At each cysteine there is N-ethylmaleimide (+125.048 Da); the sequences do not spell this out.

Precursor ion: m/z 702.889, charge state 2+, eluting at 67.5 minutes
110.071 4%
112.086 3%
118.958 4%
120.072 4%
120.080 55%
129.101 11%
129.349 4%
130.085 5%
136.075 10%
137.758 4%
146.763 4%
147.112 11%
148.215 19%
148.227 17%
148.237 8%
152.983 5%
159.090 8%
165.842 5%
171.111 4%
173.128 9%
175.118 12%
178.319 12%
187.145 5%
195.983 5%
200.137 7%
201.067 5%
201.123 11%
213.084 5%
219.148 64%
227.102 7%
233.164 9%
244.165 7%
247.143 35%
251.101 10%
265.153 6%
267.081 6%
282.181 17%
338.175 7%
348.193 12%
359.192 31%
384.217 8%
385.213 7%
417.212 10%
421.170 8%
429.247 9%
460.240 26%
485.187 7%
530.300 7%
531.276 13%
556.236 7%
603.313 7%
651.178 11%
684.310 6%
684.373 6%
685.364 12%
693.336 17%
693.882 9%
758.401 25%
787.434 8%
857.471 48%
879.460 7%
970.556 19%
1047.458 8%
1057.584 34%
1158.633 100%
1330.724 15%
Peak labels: y11 at 1158.633; a2 at 219.148; imm. F at 120.080; y8 at 857.471; b2 at 247.143; y10 at 1057.584; y3 at 359.192; y4 at 460.240; y7 at 758.401; y9 at 970.556; y5 at 531.276; b3 at 348.193; internal-VT at 201.123; y1 at 147.112; y1-H2O at 129.101; b4-H2O at 417.212; p-H2O++ at 693.882; internal-VT-CO at 173.128; b5-H2O at 530.300; y1-NH3 at 130.085
ID: FVTSIVNIATPDK
Posterior probability: 99%
Other contenders: none
Modifications: none; Chemical formula: C64H105N15O20; Intensity explained: 59%; Backbone bonds with an ion: 9 of 12; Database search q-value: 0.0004; Measured neutral mass: 1403.763 Da

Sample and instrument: Organisms in this study: Yarrowia lipolytica and Rhodotorula toruloides. Experimental condition: strain: IFO0880; material: cells; method: label-free data-dependent acquisition, Orbitrap Fusion Lumos. Proteins were proteolysed with trypsin. The method of fragmentation was HCD.